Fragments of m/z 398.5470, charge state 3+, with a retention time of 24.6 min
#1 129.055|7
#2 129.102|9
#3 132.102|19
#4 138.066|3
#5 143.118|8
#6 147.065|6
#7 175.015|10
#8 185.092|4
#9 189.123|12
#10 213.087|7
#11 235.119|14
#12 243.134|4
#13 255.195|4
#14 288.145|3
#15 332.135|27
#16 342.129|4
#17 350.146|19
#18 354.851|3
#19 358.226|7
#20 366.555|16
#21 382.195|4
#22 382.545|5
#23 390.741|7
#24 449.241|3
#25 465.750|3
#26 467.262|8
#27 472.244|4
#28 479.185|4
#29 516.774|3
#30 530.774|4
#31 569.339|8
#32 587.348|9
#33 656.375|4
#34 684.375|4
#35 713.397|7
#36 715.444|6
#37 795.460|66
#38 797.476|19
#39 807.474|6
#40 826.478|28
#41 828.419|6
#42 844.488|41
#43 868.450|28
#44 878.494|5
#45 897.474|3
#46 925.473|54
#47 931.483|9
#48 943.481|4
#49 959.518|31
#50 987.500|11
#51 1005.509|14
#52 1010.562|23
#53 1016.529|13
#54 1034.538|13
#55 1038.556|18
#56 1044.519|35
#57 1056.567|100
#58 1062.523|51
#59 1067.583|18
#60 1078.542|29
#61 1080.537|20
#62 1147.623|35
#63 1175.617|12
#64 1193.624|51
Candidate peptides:
- HPDEKRLEGL - 99%
Modifications: none | Calculated monoisotopic mass: 1192.6200 Da | Explained intensity: 53% | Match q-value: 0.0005 | Protein: Ceramide synthase 6 (CERS6, Q6ZMG9) | Organism: Homo sapiens | Stretches of unproven order: L7-E8
Peaks accounted for: [(132.102, "y1"), (185.092, "int(PD-CO)"), (189.123, "y2"), (213.087, "int(PD)"), (235.119, "b2"), (243.134, "int(LE)"), (332.135, "b3-H2O"), (342.129, "int(PDE)"), (350.146, "b3"), (358.226, "y6++"), (382.195, "b6++"), (479.185, "b4"), (569.339, "y5-H2O"), (587.348, "y5"), (715.444, "y6"), (826.478, "y7-H2O"), (844.488, "y7"), (959.518, "y8"), (987.500, "b8-H2O"), (1005.509, "b8"), (1034.538, "a9"), (1038.556, "y9-H2O"), (1044.519, "b9-H2O"), (1056.567, "y9"), (1062.523, "b9"), (1193.624, "prec")]

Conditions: The sample material stems from Homo sapiens. Sample conditions: strain: C1R.B*07:02; material: B-lymphoblastoid cells; genotype: transfected with HLA-B*07:02; treatment: uninfected; extract: HLA class I peptides immunopurified with W6/32 antibody; fraction: pool 3. These peptides were analyzed without prior protease digestion. Instrument: Q Exactive.